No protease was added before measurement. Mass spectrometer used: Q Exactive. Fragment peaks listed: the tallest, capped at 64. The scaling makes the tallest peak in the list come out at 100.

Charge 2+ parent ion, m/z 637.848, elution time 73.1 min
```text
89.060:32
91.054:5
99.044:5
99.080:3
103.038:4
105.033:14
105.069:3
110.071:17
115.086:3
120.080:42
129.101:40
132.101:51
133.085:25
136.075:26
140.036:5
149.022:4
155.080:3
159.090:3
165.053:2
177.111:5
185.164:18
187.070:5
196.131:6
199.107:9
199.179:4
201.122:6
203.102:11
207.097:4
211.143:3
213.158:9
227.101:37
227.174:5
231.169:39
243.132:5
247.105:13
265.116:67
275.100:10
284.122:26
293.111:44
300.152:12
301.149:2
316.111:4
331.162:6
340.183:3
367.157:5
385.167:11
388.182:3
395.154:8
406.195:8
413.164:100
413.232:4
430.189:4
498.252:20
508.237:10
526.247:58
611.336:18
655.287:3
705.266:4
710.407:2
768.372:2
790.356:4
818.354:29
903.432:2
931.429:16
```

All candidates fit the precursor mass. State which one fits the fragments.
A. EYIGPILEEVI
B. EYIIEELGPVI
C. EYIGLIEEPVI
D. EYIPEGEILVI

D

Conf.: firm
Explained peaks:
y1	132.101
imm(Y)	136.075
y2-18	213.158
y2	231.169
a2	265.116
b2-18	275.100
int. PEG	284.122
b2	293.111
int. GEI	300.152
int. EGE	316.111
int. IPE	340.183
b3-18	388.182
b3	406.195
int. PEGE	413.164
int. PEGEI	526.247
a7	790.356
b7	818.354
b8	931.429